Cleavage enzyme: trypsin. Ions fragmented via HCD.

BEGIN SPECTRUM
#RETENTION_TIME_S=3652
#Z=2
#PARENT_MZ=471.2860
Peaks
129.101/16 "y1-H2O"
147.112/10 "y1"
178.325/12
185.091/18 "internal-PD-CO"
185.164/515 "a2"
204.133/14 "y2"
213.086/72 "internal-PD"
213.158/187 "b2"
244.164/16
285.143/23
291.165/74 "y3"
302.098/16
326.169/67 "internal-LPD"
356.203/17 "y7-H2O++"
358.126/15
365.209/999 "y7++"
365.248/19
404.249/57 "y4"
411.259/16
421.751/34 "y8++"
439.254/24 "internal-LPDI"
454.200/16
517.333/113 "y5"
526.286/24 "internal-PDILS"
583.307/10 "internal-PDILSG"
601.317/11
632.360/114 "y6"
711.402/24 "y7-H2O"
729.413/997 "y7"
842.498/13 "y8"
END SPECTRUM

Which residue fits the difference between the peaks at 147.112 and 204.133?
Gap of 57.021 observed, consistent with residue mass 57.021 for glycine (G).

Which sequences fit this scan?
* VLPDILSGK: 99%

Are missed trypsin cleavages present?
The peptide contains none.

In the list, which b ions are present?
b2.